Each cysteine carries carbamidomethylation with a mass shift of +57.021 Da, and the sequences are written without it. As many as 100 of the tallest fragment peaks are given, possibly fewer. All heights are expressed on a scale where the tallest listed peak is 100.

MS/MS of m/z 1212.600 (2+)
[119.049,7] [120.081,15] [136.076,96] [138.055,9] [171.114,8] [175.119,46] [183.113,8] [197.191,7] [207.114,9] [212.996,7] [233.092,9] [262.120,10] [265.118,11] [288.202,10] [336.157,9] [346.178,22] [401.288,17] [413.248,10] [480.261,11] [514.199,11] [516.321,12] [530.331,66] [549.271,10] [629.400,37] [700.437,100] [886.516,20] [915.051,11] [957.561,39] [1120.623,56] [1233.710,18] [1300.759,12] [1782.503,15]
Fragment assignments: 175.119 = y1 +R, 288.202 = y2 +I, 401.288 = y3 +L, 530.331 = y4 +E, 629.400 = y5 +V, 700.437 = y6 +A, 886.516 = y7 +W, 957.561 = y8 +A, 1120.623 = y9 +Y, 1233.710 = y10 +L, 183.113 = b2-H2O, 346.178 = b3-H2O, 171.114 = int(AV), 265.118 = int(TY), 336.157 = int(TYA), 120.081 = imm F, 136.076 = imm Y
Candidate: VTYASDYFDQLYAWAVELIR as its M+1 isotope - probable
PTMs: none; Calculated monoisotopic mass: 2422.1845 Da; Matched intensity: 79%; Cleavages seen: 10 of 19; From protein: Glutamine--tRNA ligase (QARS1, P47897); Protein positions: 332-351; Organism: Homo sapiens; Order not fixed by the main ion series: V1-Q10

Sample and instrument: Species: Homo sapiens. Peptides were produced with trypsin as the protease. Fragmentation used: HCD.